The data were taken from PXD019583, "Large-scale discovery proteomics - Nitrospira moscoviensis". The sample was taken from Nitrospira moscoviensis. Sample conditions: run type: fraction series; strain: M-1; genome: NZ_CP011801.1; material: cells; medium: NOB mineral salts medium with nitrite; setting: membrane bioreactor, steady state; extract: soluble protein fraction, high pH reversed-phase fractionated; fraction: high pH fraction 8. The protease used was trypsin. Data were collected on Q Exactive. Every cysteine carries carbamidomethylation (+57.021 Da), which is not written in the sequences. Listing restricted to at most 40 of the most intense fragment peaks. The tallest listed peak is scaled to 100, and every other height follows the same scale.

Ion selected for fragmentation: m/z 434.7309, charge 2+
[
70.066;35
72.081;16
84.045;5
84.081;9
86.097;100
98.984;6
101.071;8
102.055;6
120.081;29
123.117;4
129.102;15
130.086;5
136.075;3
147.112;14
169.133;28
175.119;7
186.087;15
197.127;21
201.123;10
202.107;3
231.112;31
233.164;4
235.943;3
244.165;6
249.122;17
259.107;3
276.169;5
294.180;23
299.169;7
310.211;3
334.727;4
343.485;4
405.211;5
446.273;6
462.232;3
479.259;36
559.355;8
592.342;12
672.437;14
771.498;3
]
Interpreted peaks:
y1	147.112
y2	294.180
y4	479.259
y5	592.342
y1-H2O	129.102
y1-NH3	130.086
y2-H2O	276.169
y3-NH3	405.211
y4-NH3	462.232
b2-H2O	259.107
a1	102.055
a2	249.122
internal-GQ	186.087
internal-LGQ	299.169
imm. E-H2O	84.045
imm. K-NH3	84.081
imm. L/I	86.097
imm. Q	101.071
imm. F	120.081
Putative peptide: EFLGQFK (prob. 0.99)
Chemical formula: C42H61N9O11; Calculated monoisotopic mass: 867.4491 Da; Intensity explained: 59%; Backbone bonds with an ion: 4 of 6; Protein: sulfate adenylyltransferase (cysNC, A0A0K2G723); Location: 172-178; Protein's organism: Nitrospira moscoviensis; Precursor neutral mass: 867.447 Da